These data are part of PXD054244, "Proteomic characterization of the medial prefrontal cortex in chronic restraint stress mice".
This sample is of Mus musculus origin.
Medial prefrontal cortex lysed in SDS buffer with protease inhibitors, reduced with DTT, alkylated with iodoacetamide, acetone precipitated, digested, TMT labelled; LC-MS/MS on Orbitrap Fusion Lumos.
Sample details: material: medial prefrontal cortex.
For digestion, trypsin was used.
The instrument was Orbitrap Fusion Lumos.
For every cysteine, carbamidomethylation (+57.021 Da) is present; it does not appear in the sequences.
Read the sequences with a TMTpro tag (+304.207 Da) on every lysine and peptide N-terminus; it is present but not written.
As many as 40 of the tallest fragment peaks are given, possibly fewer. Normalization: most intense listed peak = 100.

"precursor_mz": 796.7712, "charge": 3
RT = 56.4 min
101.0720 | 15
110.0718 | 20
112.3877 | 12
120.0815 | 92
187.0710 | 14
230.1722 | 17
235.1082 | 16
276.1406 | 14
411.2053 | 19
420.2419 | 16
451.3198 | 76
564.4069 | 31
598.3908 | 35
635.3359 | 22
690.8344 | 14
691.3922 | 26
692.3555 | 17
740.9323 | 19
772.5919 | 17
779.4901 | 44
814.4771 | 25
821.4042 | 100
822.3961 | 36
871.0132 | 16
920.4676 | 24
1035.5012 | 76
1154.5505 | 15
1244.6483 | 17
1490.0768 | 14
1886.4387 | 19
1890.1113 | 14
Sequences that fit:
1) DQSGEVDFQSLVSQLK [very high]
Formula: C92[13C]14H172N22[15N]4O35; Calculated mass: 2387.2829 Da; Explained intensity: 59%; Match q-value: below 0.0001; Protein match: Phosphorylase b kinase regulatory subunit alpha, skeletal muscle isoform (Phka1, P18826)
Peak assignments: y1 at 451.3198, y2 at 564.4069, y4 at 779.4901, b1 at 420.2419, b3 at 635.3359, b4 at 692.3555, b5 at 821.4042, b6 at 920.4676, b7 at 1035.5012, int. GE at 187.0710, immonium Q at 101.0720, immonium F at 120.0815